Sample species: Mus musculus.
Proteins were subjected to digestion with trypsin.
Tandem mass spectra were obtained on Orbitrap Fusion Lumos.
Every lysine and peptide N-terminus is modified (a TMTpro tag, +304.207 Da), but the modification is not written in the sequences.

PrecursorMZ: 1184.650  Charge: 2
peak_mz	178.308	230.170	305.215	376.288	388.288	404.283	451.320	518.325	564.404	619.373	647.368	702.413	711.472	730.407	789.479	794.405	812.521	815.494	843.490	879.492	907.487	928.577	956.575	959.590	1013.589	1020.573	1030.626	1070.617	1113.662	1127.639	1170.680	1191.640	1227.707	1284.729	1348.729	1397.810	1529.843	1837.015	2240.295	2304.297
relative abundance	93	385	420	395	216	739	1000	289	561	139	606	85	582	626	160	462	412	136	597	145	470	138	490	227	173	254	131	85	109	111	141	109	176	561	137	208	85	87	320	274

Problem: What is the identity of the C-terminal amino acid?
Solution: The residue is lysine (K).

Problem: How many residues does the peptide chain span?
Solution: Residue count: 16.

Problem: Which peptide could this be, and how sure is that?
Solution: VNEM[+15.9949]IIGGGM[+15.9949]AFTFLK (prob. 0.99)

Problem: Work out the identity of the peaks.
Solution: 451.320 -> y1, 564.404 -> y2, 711.472 -> y3, 812.521 -> y4, 959.590 -> y5, 1030.626 -> y6, 1348.729 -> y10, 404.283 -> b1, 518.325 -> b2, 647.368 -> b3, 794.405 -> b4, 907.487 -> b5, 1020.573 -> b6, 1191.640 -> b9, 1113.662 -> y7-CH4SO, 1170.680 -> y8-CH4SO, 1227.707 -> y9-CH4SO, 1284.729 -> y10-CH4SO, 1397.810 -> y11-CH4SO, 730.407 -> b4-CH4SO, 843.490 -> b5-CH4SO, 956.575 -> b6-CH4SO, 1013.589 -> b7-CH4SO, 1070.617 -> b8-CH4SO, 1127.639 -> b9-CH4SO, 376.288 -> a1, 619.373 -> a3, 879.492 -> a5, 305.215 -> whole tag

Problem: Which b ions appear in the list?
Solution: b1, b2, b3, b4, b5, b6 and b9.

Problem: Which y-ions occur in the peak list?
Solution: y1, y2, y3, y4, y5, y6 and y10.